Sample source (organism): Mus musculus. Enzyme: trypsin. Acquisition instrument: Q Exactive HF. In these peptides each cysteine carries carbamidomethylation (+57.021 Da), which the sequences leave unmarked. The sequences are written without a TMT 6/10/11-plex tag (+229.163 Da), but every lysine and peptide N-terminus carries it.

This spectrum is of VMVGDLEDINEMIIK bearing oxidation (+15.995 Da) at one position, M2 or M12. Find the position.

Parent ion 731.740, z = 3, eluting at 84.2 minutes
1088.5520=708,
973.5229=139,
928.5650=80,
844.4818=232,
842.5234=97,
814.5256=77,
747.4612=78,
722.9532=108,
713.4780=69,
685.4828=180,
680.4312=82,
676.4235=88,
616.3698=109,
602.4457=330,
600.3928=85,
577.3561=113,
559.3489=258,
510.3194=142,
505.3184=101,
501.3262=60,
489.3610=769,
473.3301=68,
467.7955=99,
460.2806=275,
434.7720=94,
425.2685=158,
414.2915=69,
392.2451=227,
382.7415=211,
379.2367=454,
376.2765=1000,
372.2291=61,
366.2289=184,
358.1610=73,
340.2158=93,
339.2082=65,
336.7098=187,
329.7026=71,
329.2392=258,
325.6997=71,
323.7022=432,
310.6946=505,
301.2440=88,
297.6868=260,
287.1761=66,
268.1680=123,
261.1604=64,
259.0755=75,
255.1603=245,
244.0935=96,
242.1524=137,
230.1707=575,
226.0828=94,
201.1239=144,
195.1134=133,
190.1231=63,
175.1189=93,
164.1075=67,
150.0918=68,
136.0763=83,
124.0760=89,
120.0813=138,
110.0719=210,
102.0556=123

Result: site M12, VMVGDLEDINEM[Oxidation]IIK. The fragment evidence, b2 at 460.2806, b3 at 559.3489 and b8 at 1088.5520, agrees with M12 but not with M2.

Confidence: near certain, 99%
What each peak is: 376.2765: y1; 489.3610: y2; 602.4457: y3; 329.2392: b1; 460.2806: b2; 559.3489: b3; 616.3698: b4; 844.4818: b6; 973.5229: b7; 1088.5520: b8; 685.4828: y4-CH4SO; 814.5256: y5-CH4SO; 928.5650: y6-CH4SO; 301.2440: a1; 358.1610: DLE internal; 102.0556: immonium E; 230.1707: cleaved tag